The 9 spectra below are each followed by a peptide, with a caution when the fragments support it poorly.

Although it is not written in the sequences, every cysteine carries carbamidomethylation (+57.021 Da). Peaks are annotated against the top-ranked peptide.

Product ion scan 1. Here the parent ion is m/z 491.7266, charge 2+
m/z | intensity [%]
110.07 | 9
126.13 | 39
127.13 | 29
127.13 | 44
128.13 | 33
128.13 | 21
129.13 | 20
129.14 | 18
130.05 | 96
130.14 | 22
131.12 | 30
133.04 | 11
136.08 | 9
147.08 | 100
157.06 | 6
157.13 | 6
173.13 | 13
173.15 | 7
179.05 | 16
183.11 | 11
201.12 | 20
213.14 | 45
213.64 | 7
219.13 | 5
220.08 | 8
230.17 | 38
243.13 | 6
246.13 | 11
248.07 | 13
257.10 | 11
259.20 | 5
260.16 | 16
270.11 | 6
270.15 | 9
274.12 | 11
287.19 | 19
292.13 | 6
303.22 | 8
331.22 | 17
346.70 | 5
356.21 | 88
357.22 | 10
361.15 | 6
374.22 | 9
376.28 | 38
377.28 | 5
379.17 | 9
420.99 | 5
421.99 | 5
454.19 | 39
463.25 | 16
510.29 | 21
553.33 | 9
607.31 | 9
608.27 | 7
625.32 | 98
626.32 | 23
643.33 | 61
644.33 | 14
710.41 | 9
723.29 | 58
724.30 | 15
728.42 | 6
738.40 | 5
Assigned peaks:
m/z 147.08: y1
m/z 356.21: b3-18
m/z 723.29: b6
m/z 130.14: y1-17
m/z 260.16: y2
m/z 357.22: b3-18 13C
m/z 374.22: b3
m/z 136.08: imm Y
m/z 243.13: y2-17
m/z 259.20: b2
Putative IDs:
  EQ[+0.9840]N[+0.9840]YADLK | 0.85
Error: +9.7 ppm
Neutral mass: 981.439 Da

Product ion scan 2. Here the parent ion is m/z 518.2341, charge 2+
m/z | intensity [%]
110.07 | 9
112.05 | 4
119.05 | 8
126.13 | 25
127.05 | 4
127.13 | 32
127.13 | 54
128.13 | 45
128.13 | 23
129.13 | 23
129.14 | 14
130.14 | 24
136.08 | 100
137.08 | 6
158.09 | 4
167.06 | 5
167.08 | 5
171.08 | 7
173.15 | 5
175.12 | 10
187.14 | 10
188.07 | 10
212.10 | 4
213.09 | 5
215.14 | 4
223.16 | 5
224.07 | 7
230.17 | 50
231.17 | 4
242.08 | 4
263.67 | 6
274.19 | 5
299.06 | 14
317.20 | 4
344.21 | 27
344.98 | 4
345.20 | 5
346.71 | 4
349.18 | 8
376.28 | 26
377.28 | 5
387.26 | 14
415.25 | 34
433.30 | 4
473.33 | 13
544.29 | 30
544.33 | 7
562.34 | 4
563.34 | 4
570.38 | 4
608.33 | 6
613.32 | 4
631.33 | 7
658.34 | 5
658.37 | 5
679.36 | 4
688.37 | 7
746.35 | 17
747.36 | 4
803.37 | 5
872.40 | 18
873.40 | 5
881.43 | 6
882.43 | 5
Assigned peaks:
m/z 127.13: b2-18
m/z 415.25: b5
m/z 544.29: b6
m/z 344.21: b4
m/z 746.35: b8
m/z 387.26: a5 or y3-18
m/z 175.12: y1
m/z 188.07: a3
m/z 631.33: b7
m/z 803.37: y7-17
m/z 613.32: b7-18
m/z 346.71: y6^2+
m/z 747.36: b8 13C
m/z 158.09: y1-17
Putative IDs:
  GSAKAESDN[+0.9840]R | 0.75
  GSAKAESDNR picked at isotope +1 | 0.10
Either deamidation, or the instrument picked a heavier isotope.
Neutral mass: 1034.454 Da

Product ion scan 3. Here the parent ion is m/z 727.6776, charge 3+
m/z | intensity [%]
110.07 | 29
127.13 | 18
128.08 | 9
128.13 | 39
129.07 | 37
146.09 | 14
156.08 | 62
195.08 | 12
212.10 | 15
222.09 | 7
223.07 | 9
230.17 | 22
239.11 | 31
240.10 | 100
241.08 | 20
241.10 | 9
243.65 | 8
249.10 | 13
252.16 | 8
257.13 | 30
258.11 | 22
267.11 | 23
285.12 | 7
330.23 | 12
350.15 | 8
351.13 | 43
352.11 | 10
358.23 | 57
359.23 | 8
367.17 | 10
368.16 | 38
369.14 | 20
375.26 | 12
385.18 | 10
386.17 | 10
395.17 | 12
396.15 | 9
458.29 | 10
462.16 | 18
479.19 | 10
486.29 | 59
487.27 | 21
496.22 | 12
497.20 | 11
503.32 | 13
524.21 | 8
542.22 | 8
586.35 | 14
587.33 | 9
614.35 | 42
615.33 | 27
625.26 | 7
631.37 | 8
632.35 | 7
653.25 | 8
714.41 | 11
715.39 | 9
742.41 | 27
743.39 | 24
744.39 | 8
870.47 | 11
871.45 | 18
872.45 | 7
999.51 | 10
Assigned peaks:
m/z 240.10: b2-17
m/z 358.23: a3
m/z 368.16: b3-18
m/z 239.11: b2-18
m/z 257.13: b2
m/z 742.41: b6 or b12^2+
m/z 871.45: b7
m/z 586.35: b5
m/z 496.22: y4
m/z 395.17: y10^3+
m/z 714.41: a6
m/z 999.51: b8
m/z 872.45: b7 13C
Putative IDs:
  QQEEARQ[+0.9840]QQERAAMSYVK | 0.40
  QQEEARQQ[+0.9840]QERAAMSYVK | 0.25
  QQEEARQQQ[+0.9840]ERAAMSYVK | 0.10
  QQEEARQQQERAAMSYVK picked at isotope +1 | 0.10
Neutral mass: 2180.011 Da

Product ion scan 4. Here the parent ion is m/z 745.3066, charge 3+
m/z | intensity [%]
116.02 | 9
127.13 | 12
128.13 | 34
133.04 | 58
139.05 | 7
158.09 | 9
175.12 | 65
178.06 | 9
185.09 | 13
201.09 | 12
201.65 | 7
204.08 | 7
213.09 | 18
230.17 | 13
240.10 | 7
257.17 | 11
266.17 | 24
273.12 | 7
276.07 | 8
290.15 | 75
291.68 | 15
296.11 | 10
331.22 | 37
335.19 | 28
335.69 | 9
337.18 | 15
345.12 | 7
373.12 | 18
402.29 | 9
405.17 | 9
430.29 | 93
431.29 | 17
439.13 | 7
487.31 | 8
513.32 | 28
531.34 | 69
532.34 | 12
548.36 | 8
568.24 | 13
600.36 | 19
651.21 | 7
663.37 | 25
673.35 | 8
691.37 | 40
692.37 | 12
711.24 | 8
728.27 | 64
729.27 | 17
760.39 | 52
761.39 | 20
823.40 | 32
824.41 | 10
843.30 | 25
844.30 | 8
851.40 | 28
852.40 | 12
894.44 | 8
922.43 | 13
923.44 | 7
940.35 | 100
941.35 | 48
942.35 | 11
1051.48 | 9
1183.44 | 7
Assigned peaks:
m/z 175.12: y1
m/z 373.12: b3
m/z 922.43: y6
m/z 158.09: y1-17
m/z 1051.48: y7
m/z 402.29: y3-17
m/z 276.07: b2
m/z 487.31: b4
m/z 1183.44: b9
m/z 923.44: y6 13C
m/z 345.12: a3
Putative IDs:
  KFPNERS[+79.9663]N[+0.9840]EEY[+79.9663]M[+15.9949]LPFR | 0.60
  KFPN[+0.9840]ERS[+79.9663]NEEY[+79.9663]M[+15.9949]LPFR | 0.35
These differ only in where the modification sits.
Neutral mass: 2232.898 Da

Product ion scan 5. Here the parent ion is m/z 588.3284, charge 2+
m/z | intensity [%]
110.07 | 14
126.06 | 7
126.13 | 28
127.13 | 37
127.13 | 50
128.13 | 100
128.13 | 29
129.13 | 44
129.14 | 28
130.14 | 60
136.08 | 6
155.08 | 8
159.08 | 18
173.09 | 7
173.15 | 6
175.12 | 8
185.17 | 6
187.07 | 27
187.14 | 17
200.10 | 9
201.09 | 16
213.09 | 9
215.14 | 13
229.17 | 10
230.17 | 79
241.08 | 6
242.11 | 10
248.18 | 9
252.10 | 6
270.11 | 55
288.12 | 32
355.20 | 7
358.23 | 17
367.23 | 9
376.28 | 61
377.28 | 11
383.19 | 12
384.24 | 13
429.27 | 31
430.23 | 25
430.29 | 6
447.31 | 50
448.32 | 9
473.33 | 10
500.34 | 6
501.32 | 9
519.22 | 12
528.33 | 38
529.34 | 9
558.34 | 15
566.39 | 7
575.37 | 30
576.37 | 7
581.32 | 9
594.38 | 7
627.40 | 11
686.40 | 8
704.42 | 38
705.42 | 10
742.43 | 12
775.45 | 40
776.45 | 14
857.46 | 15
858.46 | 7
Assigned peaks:
m/z 447.31: b4
m/z 775.45: b7
m/z 704.42: b6
m/z 288.12: y2 or b5^2+
m/z 429.27: b4-18
m/z 575.37: b5
m/z 558.34: b5-17
m/z 776.45: b7 13C
m/z 229.17: b2-18
m/z 705.42: b6 13C
m/z 501.32: b9^2+
m/z 448.32: b4 13C
m/z 175.12: y1
m/z 686.40: b6-18
m/z 576.37: b5 13C
Putative IDs:
  DMSLKQ[+0.9840]ALLR | 0.60
  IDRSKEQATK | 0.15
Neutral mass: 1174.642 Da

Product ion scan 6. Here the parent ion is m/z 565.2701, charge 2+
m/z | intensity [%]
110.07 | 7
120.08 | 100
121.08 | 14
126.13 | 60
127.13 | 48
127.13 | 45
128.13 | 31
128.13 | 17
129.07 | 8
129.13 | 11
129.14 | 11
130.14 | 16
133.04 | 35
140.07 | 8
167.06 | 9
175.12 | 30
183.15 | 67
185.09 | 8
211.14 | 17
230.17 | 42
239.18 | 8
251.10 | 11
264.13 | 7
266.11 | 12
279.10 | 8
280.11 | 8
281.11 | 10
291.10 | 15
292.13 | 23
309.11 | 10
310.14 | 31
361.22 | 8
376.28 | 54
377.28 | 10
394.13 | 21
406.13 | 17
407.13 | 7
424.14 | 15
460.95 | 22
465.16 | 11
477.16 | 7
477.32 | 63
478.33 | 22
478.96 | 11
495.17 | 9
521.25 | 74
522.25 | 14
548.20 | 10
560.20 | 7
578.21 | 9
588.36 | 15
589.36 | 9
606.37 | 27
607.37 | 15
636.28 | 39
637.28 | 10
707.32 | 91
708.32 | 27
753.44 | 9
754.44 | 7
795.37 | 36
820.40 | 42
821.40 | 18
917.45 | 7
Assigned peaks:
m/z 707.32: b6
m/z 376.28: b3
m/z 820.40: b7
m/z 636.28: b5
m/z 310.14: y2
m/z 708.32: b6 13C
m/z 292.13: y2-18
m/z 821.40: b7 13C
m/z 130.14: y1-17
m/z 607.37: y5
m/z 377.28: b3 13C
m/z 637.28: b5 13C
m/z 495.17: a4
m/z 477.16: y4-17
Putative IDs:
  Q[+0.9840]MDM[+15.9949]LALYK | 0.80
Neutral mass: 1128.526 Da

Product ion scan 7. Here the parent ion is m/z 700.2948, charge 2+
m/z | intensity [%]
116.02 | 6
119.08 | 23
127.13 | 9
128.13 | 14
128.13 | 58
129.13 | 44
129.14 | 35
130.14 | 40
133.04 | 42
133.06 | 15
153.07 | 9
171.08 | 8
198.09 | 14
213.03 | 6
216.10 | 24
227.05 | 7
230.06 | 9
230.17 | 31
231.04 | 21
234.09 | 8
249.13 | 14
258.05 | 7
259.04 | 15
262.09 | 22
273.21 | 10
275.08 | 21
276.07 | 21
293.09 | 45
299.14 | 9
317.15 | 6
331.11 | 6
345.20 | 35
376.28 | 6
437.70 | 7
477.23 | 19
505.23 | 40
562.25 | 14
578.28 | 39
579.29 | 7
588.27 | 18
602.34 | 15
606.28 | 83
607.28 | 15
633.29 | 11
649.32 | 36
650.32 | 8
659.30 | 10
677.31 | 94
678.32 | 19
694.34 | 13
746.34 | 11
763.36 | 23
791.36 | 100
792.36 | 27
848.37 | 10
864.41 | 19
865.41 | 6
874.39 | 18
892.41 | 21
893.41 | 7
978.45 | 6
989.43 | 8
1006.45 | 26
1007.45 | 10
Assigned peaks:
m/z 216.10: y2-18
m/z 874.39: b7-17
m/z 633.29: a5
m/z 234.09: y2
m/z 978.45: y8-17
m/z 331.11: b5^2+
Putative IDs:
  QKM[+15.9949]CPETNCSK picked at isotope +1 | 0.30
  Q[+0.9840]KM[+15.9949]CPETNCSK | 0.10
Either deamidation, or the instrument picked a heavier isotope.
Neutral mass: 1398.575 Da (M+1 peak)

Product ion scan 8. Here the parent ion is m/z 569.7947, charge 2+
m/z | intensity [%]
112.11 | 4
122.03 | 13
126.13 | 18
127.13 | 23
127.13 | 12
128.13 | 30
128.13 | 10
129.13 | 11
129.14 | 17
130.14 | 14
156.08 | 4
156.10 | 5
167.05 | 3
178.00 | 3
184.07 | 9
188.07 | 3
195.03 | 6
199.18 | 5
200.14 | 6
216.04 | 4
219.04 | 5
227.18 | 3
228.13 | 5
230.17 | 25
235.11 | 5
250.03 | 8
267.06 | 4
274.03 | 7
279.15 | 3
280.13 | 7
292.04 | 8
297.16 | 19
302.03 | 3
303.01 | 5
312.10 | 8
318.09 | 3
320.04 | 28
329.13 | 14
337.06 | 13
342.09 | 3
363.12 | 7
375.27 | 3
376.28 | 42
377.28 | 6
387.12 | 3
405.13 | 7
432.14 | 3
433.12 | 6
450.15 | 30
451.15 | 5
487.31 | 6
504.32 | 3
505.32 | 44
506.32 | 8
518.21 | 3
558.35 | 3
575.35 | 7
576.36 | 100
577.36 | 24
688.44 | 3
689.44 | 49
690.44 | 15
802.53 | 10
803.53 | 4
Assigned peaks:
m/z 576.36: b5
m/z 689.44: b6
m/z 376.28: b3
m/z 450.15: y3
m/z 577.36: b5 13C
m/z 690.44: b6 13C
m/z 377.28: b3 13C
m/z 451.15: y3 13C
m/z 199.18: b2-17
m/z 558.35: b5-18
Putative IDs:
  KSCAEIM[+15.9949]RK | 0.60
Neutral mass: 1137.575 Da

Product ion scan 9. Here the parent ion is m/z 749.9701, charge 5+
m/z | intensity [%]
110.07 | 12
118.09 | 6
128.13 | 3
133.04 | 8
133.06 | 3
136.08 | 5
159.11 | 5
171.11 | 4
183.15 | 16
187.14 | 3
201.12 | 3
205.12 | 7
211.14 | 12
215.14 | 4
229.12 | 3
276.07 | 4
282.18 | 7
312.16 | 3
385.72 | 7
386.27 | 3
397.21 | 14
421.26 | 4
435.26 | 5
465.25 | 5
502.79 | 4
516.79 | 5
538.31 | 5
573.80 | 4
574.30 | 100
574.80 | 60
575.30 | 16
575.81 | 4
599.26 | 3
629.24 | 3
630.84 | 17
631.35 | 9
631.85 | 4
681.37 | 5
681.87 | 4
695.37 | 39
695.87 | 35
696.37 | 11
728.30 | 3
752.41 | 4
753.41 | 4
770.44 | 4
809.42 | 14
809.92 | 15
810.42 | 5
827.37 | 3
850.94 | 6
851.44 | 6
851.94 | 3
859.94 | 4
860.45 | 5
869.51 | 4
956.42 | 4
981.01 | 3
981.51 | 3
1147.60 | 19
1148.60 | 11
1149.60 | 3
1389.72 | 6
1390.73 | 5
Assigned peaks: -
Putative IDs: none found
Neutral mass: 3744.814 Da

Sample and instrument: The sample derives from Mus musculus. Fragments were measured at unit resolution, so match them within 0.5 m/z.